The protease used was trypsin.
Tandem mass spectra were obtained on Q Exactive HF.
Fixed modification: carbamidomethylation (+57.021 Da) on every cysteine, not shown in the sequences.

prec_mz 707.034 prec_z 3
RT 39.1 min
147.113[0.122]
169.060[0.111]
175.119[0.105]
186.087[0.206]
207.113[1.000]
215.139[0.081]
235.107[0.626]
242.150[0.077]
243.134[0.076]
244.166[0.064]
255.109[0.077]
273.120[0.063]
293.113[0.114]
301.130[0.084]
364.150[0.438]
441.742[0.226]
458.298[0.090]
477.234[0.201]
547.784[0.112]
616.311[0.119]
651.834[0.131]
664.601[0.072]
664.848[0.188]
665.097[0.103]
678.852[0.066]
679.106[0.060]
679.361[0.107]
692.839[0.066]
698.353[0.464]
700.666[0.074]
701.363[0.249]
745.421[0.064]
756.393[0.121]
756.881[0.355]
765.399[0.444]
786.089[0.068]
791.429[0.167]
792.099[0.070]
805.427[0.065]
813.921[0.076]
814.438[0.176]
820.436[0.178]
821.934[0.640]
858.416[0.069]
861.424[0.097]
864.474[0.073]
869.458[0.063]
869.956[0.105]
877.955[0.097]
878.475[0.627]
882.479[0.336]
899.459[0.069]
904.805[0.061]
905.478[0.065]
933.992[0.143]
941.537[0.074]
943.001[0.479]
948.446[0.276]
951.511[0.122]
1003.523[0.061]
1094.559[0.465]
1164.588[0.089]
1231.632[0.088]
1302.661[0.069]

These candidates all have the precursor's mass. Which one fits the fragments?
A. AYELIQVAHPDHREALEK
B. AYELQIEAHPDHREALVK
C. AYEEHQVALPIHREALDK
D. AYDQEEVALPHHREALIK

Final answer: A, AYELIQVAHPDHREALEK. In terms of matched b and y ions, the counts are 18 for A, 8 for B, 6 for C and 3 for D.

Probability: 99%
Peak annotations: {"y1": 147.113, "y6": 745.421, "y7": 882.479, "y7^2+": 441.742, "y9": 1094.559, "y9^2+": 547.784, "y10": 1231.632, "y10^2+": 616.311, "y11": 1302.661, "y11^2+": 651.834, "y12^2+": 701.363, "y13^2+": 765.399, "y14^2+": 821.934, "y15^2+": 878.475, "y16^2+": 943.001, "b2": 235.107, "b3": 364.150, "b4": 477.234, "y7-H2O": 864.474, "y13-H2O^2+": 756.393, "y15-H2O^2+": 869.458, "y15-NH3^2+": 869.956, "y16-H2O^2+": 933.992, "b13-H2O^2+": 756.881, "a2": 207.113, "int. EL-CO": 215.139, "int. IQ": 242.150, "int. EL": 243.134, "int. YE": 293.113}